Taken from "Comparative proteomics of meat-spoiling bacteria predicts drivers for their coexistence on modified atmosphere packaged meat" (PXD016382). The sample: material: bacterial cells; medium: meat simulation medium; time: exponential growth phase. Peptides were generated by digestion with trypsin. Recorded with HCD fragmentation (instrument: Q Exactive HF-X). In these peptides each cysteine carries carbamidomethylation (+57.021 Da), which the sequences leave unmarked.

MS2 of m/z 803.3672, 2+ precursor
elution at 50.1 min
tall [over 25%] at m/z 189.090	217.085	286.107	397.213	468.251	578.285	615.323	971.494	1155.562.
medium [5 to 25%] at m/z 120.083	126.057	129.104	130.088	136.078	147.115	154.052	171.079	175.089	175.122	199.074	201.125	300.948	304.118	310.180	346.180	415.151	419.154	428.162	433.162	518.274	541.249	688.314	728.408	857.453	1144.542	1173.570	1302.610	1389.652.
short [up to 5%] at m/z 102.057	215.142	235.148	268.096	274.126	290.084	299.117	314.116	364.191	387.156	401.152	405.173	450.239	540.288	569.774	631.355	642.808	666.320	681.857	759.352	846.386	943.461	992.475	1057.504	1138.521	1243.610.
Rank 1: SESEW[Oxidation]NELFASYK (very likely)
Mods: oxidation on W5 | Calculated mass: 1604.6995 Da | Precursor mass error: +12.7 ppm | Share of listed intensity explained: 77% | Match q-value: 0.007 | Protein match: Transketolase (tkt, A0AAW8R8E8) | Position in protein: 306-318 | Observed mass: 1604.720 Da
Peak labels: 102.06 [E immonium], 120.08 [F immonium], 129.10 [y1-H2O], 130.09 [y1-NH3], 136.08 [Y immonium], 147.12 [y1], 189.09 [a2], 199.07 [b2-H2O], 217.09 [b2], 286.11 [b3-H2O], 304.12 [b3], 310.18 [y2], 397.21 [y3], 415.15 [b4-H2O], 433.16 [b4], 450.24 [y4-H2O], 468.25 [y4], 578.29 [y9-H2O++], 615.32 [y5], 642.81 [y10-H2O++], 728.41 [y6], 857.45 [y7], 971.49 [y8], 1155.56 [y9-H2O], 1173.57 [y9], 1302.61 [y10], 1389.65 [y11]